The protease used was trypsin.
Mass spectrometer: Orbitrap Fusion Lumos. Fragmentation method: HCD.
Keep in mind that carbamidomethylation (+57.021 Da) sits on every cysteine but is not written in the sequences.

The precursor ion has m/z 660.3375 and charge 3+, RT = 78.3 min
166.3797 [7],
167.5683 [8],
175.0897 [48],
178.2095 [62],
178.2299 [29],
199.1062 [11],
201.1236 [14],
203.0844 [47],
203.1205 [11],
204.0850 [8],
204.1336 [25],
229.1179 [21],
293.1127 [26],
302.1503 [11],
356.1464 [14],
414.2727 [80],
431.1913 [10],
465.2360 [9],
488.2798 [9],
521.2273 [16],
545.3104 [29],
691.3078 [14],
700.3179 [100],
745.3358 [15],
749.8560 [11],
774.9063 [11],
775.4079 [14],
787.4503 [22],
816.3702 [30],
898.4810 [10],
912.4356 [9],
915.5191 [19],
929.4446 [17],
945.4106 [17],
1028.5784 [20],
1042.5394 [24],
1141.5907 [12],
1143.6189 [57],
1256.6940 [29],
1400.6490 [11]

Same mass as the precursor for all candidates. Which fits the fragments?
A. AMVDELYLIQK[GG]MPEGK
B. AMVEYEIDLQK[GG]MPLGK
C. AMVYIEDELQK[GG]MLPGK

B: AMVEYEIDLQK[GG]MPLGK. Matched b and y ions per candidate: 3 for A, 12 for B and 8 for C.

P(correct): 99%
Peak assignments: a2 at 175.0897, int(VE-CO) at 201.1236, b2 at 203.0844, y2 at 204.1336, int(VE) at 229.1179, int(EY) at 293.1127, b3 at 302.1503, y4 at 414.2727, b4 at 431.1913, y5 at 545.3104, y12++ at 774.9063, y12++ isotope at 775.4079, y6 at 787.4503, y7-NH3 at 898.4810, y7 at 915.5191, y8 at 1028.5784, y9 at 1143.6189, y10 at 1256.6940